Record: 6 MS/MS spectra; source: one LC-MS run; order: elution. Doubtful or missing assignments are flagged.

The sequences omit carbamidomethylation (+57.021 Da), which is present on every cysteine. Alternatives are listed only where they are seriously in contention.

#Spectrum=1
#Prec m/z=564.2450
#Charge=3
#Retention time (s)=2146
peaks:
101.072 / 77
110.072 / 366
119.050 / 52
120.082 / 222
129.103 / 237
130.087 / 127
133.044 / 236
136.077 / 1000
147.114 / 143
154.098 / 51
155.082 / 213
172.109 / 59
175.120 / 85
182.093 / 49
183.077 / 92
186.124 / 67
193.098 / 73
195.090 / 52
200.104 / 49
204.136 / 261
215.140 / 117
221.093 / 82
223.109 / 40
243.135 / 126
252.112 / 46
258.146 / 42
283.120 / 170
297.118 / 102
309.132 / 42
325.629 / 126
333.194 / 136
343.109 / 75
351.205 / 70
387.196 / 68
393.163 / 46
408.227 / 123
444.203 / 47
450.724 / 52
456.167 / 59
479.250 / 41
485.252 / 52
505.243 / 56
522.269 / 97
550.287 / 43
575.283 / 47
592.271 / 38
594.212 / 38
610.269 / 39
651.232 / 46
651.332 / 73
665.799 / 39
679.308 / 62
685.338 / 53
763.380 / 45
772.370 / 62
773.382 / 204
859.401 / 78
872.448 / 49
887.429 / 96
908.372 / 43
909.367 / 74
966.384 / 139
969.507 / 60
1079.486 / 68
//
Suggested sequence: QACGGHGYSSYNGFGK via the M+1 peak, 99%
Peak identities: 101.07 is a1, 110.07 is Imm-H, 120.08 is Imm-F, 129.10 is y1-H2O, 130.09 is y1-NH3, 133.04 is Imm-C(cam), 136.08 is Imm-Y, 147.11 is y1, 172.11 is a2, 182.09 is b2-H2O, 183.08 is b2-NH3, 186.12 is y2-H2O, 193.10 is GY-CO internal, 195.09 is GH internal, 200.10 is b2, 204.14 is y2, 221.09 is GY internal, 252.11 is GGH internal, 297.12 is b6-H2O++, 309.13 is GGHG internal, 325.63 is b7-H2O++, 333.19 is y3-H2O, 343.11 is b3-NH3, 351.21 is y3, 408.23 is y4, 444.20 is y13+++, 456.17 is b5-H2O, 505.24 is y5-NH3, 522.27 is y5, 594.21 is b6-NH3, 651.23 is b7-NH3, 665.80 is y13++, 685.34 is y6, 772.37 is y7, 859.40 is y8, 1079.49 is y10

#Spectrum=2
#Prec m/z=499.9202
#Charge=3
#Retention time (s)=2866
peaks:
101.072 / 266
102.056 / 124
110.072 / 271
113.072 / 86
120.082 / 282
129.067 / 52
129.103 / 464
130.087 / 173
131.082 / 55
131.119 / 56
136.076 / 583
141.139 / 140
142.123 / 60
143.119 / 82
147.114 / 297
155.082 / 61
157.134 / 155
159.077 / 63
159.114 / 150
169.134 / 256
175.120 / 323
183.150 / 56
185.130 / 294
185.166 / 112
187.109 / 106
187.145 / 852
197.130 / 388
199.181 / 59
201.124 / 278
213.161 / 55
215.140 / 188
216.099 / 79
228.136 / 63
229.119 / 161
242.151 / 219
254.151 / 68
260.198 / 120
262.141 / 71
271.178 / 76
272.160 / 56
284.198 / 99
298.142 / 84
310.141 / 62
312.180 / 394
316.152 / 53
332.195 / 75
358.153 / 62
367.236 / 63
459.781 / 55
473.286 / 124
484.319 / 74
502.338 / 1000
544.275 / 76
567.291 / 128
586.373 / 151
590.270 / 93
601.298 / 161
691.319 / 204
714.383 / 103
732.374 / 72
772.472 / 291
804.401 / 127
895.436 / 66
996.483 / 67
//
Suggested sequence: TIASQTYGYHIDK via the M+1 peak, 99%
Peak identities: 101.07 is Imm-Q, 110.07 is Imm-H, 129.10 is y1-H2O, 130.09 is y1-NH3, 136.08 is Imm-Y, 147.11 is y1, 187.15 is a2, 197.13 is b2-H2O, 215.14 is b2, 254.15 is IAS-H2O internal, 262.14 is y2, 272.16 is IAS internal, 358.15 is GYH internal, 732.37 is y6, 895.44 is y7, 996.48 is y8

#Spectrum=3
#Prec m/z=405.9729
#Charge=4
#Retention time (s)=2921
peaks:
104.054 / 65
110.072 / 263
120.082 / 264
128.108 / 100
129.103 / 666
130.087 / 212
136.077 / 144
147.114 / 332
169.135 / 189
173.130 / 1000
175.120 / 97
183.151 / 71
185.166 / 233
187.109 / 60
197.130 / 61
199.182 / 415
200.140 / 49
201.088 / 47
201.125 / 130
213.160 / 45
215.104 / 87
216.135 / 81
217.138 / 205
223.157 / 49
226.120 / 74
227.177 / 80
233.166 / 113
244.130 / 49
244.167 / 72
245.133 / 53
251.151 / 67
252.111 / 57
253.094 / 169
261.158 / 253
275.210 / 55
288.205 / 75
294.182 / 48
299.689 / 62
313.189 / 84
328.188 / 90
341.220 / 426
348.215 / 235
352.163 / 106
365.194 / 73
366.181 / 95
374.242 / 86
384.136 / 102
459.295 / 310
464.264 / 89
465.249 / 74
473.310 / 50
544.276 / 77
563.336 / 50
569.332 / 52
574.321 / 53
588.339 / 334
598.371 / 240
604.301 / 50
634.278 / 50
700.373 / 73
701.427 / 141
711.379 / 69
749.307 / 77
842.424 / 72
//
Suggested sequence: SILVDHIHMDPSKK via the M+1 peak, 98%
Peak identities: 104.05 is Imm-M, 110.07 is Imm-H, 129.10 is y1-H2O, 130.09 is y1-NH3, 147.11 is y1, 173.13 is a2, 201.13 is b2, 275.21 is y2, 313.19 is PSK internal, 328.19 is LVD internal, 352.16 is VDH internal, 366.18 is DHI internal, 384.14 is HMD internal, 459.30 is y4, 465.25 is LVDH internal, 574.32 is y5, 604.30 is y10++, 842.42 is y7

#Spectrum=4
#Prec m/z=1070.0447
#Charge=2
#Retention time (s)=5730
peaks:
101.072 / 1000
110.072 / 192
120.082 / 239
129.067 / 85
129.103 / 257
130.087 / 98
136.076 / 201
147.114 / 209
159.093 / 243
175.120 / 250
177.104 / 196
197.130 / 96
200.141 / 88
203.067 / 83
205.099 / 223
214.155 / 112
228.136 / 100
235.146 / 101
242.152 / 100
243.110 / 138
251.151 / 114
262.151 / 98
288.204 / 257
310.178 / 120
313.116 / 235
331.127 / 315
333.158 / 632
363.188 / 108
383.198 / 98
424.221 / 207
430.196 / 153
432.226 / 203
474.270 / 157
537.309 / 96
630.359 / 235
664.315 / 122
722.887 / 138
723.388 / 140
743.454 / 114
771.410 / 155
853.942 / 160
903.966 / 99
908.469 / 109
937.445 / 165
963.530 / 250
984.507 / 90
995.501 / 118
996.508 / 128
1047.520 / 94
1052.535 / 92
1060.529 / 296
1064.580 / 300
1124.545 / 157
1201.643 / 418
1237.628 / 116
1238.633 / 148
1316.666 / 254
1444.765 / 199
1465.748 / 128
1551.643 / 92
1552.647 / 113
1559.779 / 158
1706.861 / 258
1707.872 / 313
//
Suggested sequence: GFQVFDKDHTGYIGVGELR via the M+1 peak, 99%
Peak identities: 101.07 is Imm-Q, 110.07 is Imm-H, 120.08 is Imm-F, 136.08 is Imm-Y, 175.12 is y1, 177.10 is a2, 200.14 is QV-CO internal, 205.10 is b2, 228.14 is QV internal, 288.20 is y2, 333.16 is b3, 432.23 is b4, 474.27 is y4, 630.36 is y6, 722.89 is y13++, 723.39 is y13++ M+1, 743.45 is y7, 853.94 is y15++, 937.45 is b8, 963.53 is y9, 1060.53 is precursor-H2O++, 1064.58 is y10, 1201.64 is y11, 1316.67 is y12, 1444.77 is y13, 1559.78 is y14, 1706.86 is y15, 1707.87 is y15 M+1

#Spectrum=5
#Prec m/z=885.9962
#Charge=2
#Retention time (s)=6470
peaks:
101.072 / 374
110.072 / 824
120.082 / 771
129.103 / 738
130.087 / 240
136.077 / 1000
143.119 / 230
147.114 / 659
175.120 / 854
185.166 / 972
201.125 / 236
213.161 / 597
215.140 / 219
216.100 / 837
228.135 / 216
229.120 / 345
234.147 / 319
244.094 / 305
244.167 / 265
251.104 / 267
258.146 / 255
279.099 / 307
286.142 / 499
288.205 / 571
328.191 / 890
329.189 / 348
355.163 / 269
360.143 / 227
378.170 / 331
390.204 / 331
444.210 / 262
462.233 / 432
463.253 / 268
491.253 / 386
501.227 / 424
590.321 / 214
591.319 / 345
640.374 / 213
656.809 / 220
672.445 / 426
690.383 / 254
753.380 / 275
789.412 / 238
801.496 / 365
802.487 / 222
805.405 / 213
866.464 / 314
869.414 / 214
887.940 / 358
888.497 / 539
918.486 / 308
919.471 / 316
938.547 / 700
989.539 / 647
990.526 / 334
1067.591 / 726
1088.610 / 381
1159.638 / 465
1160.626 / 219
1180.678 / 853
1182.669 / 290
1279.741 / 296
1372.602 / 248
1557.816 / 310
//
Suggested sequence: VIDYVLEHEGILITR via the M+1 peak, 99%
Peak identities: 110.07 is Imm-H, 136.08 is Imm-Y, 175.12 is y1, 185.17 is a2, 213.16 is b2, 328.19 is b3, 378.17 is DYV internal, 491.25 is b4, 590.32 is b5, 591.32 is b5 M+1, 640.37 is y11++, 672.45 is y6, 801.50 is y7, 938.55 is y8, 1067.59 is y9, 1180.68 is y10, 1279.74 is y11

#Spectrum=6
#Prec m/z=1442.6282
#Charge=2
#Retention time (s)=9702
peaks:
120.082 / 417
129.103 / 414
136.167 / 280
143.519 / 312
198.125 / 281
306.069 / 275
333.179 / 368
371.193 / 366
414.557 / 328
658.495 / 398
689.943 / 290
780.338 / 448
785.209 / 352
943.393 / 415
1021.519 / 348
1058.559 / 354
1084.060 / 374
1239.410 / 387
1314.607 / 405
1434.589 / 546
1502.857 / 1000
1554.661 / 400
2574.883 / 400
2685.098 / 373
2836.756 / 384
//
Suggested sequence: ANDQVHDYLEEIIQDMEYDNDGEK via the M+1 peak, 55%; none of these, 45%
Peak identities: 129.10 is y1-H2O, 333.18 is y3, 780.34 is b7, 943.39 is b8

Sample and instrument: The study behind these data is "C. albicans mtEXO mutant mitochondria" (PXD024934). The sample was obtained from Candida albicans. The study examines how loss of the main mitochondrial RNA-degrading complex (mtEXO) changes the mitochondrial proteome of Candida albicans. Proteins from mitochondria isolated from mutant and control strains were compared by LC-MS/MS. Digestion of the proteins employed trypsin. For these measurements the instrument was LTQ Orbitrap Elite and fragmentation was done by HCD.